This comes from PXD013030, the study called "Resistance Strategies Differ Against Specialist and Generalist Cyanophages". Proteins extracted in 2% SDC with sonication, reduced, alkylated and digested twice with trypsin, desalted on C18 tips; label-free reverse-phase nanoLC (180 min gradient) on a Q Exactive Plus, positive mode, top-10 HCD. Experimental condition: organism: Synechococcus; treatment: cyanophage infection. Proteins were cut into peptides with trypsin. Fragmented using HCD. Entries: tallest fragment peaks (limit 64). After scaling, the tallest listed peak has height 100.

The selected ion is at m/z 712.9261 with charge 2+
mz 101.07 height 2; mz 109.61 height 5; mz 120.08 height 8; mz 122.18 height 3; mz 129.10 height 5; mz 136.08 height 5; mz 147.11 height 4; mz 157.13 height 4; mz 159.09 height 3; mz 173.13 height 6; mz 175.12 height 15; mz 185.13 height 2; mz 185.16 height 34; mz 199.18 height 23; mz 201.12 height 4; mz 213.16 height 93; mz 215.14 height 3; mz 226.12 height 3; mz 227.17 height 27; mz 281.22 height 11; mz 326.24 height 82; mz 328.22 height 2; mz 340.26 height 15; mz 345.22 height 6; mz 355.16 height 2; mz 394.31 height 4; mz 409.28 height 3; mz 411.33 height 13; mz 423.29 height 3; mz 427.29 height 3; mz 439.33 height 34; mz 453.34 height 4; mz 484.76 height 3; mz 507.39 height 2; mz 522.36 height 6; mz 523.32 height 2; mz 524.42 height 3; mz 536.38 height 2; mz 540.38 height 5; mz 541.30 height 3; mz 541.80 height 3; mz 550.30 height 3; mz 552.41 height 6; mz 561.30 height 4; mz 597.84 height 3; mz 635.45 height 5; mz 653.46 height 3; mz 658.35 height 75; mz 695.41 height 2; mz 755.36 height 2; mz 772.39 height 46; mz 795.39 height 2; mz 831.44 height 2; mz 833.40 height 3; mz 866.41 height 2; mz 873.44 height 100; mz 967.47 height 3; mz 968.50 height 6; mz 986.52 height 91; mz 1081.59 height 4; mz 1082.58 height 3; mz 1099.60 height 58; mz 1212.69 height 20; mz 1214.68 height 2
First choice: VLIILTNPSEAVR 99%
Elemental formula: C64H113N17O19 | Theoretical neutral mass: 1423.8399 Da | Precursor error: -1.6 ppm | Share of listed intensity explained: 88% | Measured neutral mass: 1423.838 Da | Residues the ladder does not order: V1-L2, S9-E10, A11-V12
Annotation: 175.12: y1; 345.22: y3; 561.30: y5; 658.35: y6; 772.39: y7; 873.44: y8; 986.52: y9; 1099.60: y10; 550.30: y10 2+; 1212.69: y11; 213.16: b2; 326.24: b3; 439.33: b4; 552.41: b5; 653.46: b6; 755.36: y7-NH3; 968.50: y9-H2O; 484.76: y9-H2O 2+; 1081.59: y10-H2O; 1082.58: y10-NH3; 541.30: y10-H2O 2+; 541.80: y10-NH3 2+; 597.84: y11-H2O 2+; 635.45: b6-H2O; 185.16: a2; 411.33: a4; 524.42: a5; 199.18: int. LI-CO; 215.14: int. LT; 227.17: int. LI; 328.22: int. ILT; 340.26: int. LII; 453.34: int. LIIL